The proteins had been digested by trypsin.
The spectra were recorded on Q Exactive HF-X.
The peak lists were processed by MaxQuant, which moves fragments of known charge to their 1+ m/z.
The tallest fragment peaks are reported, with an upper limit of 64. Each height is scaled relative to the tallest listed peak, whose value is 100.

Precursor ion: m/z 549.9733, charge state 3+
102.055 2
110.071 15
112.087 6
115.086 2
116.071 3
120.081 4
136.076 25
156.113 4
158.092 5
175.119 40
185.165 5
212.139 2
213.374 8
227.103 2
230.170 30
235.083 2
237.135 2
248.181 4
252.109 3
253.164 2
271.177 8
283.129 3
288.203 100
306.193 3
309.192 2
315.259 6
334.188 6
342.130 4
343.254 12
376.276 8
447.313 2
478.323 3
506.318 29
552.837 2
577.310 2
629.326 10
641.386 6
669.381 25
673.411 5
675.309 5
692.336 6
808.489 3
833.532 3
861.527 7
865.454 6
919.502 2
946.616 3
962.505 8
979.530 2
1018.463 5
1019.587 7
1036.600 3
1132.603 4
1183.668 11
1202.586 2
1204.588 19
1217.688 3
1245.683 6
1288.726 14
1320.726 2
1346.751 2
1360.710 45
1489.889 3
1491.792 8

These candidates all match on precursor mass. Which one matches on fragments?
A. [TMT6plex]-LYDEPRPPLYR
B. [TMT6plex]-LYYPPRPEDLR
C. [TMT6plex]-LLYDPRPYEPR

B, i.e. [TMT6plex]-LYYPPRPEDLR. Tally of matched b and y ions: 3 for A, 10 for B and 2 for C.

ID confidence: near certain, 99%
Annotated peaks:
- immonium E, 102.055
- immonium R-NH3, 112.087
- immonium Y, 136.076
- y1-NH3, 158.092
- y1, 175.119
- PE internal, 227.103
- intact tag, 230.170
- y2-NH3, 271.177
- y2, 288.203
- a1, 315.259
- PED internal, 342.130
- b1, 343.254
- a2, 478.323
- b2, 506.318
- PPRPE internal, 577.310
- y5, 629.326
- a3, 641.386
- b3, 669.381
- PPRPED internal, 692.336
- y7-NH3, 865.454
- y8-NH3, 962.505
- y8, 979.530
- b6, 1019.587
- a8, 1217.688
- b8, 1245.683
- b9, 1360.710